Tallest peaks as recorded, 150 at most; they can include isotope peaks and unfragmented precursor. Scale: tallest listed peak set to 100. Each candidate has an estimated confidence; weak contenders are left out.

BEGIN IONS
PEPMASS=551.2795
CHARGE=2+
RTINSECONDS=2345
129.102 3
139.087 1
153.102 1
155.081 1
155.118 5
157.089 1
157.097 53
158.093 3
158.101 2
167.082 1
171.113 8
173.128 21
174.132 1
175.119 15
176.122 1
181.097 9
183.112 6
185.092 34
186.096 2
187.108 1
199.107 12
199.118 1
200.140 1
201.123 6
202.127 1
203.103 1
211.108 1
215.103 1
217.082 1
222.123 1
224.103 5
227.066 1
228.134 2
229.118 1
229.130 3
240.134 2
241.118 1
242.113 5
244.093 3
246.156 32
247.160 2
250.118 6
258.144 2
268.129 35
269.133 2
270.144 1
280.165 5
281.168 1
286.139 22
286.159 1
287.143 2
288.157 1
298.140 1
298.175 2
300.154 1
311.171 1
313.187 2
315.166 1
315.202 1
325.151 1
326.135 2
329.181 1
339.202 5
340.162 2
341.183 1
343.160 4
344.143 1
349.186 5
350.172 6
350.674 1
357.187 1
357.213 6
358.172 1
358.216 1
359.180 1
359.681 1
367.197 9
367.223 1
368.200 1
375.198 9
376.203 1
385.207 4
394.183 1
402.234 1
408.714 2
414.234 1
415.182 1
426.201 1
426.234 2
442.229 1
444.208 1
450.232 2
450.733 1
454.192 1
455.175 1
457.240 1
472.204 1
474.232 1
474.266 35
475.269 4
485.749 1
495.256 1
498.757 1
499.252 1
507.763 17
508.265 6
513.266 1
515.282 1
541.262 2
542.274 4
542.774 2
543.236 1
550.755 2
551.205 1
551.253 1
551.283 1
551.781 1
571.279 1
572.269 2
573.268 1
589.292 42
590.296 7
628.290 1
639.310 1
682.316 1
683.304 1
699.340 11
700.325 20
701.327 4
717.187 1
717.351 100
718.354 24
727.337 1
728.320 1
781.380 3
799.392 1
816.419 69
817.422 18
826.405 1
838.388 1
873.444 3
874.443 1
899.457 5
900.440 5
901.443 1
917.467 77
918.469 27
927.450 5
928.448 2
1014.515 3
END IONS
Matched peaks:
y1 +R	175.12
y2 +A	246.16
y3 +E	375.20
y4 +V	474.27
y5 +D	589.29
y6 +Q	717.35
y6²⁺	359.18
y7 +V	816.42
y7²⁺	408.71
y8 +T	917.47
y9 +P	1014.52
y9²⁺	507.76
b2 +SP	185.09
b3 +T	286.14
b4 +V	385.21
b5 +Q	513.27
b6 +D	628.29
y1-NH3	158.09
y2-NH3	229.13
y3-H2O	357.19
y3-NH3	358.17
y4-NH3	457.24
y5-H2O	571.28
y5-NH3	572.27
y6-H2O	699.34
y6-NH3	700.33
y6-H2O²⁺	350.17
y7-NH3	799.39
y8-H2O	899.46
y8-NH3	900.44
y8-H2O²⁺	450.23
y9-H2O²⁺	498.76
y9-NH3²⁺	499.25
b2-H2O	167.08
b3-H2O	268.13
b4-H2O	367.20
b5-H2O	495.26
b8-H2O	838.39
a2	157.10
a3	258.14
a4	357.21
precursor-H2O²⁺	542.27
precursor²⁺	551.28
internal-PT-CO	171.11
internal-TV-CO	173.13
internal-PT-H2O	181.10
internal-TV-H2O	183.11
internal-DV-CO	187.11
internal-PT	199.11
internal-VQ-CO	200.14
internal-TV	201.12
internal-VE-H2O	211.11
internal-DV	215.10
internal-VQ	228.13
internal-VE	229.12
internal-QD	244.09
internal-PTV-H2O	280.17
internal-PTV	298.18
internal-VEA	300.15
internal-TVQ-H2O	311.17
internal-DVE-H2O	326.14
internal-TVQ	329.18
internal-VQD	343.16
internal-DVE	344.14
internal-DVEA	415.18
internal-PTVQ	426.23
internal-VQDV	442.23
internal-TVQD	444.21
internal-QDVE	472.20
internal-PTVQD	541.26
a2 13C	158.10
internal-TV-CO 13C	174.13
y1 13C	176.12
b2 13C	186.10
internal-TV 13C	202.13
y2 13C	247.16
b3-H2O 13C	269.13
internal-PTV-H2O 13C	281.17
b3 13C	287.14
y6-H2O²⁺ 13C	350.67
a4 13C	358.22
y6²⁺ 13C	359.68
b4-H2O 13C	368.20
y3 13C	376.20
y8-H2O²⁺ 13C	450.73
y4 13C	475.27
y9²⁺ 13C	508.27
precursor-H2O²⁺ 13C	542.77
precursor²⁺ 13C	551.78
y5-NH3 13C	573.27
y5 13C	590.30
y6-NH3 13C	701.33
y6 13C	718.35
y7 13C	817.42
y8-NH3 13C	901.44
y8 13C	918.47
Candidate: SPTVQDVEAR
Confidence: 99%
Modifications: none; Molecular formula: C45H76N14O18; Precursor mass error: -1.6 ppm; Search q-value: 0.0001; Residues whose order the peaks leave open: none

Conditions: This one is from Marchantia polymorpha. The proteins underwent trypsin digestion. MS/MS on Orbitrap Exploris 480, fragmentation by HCD.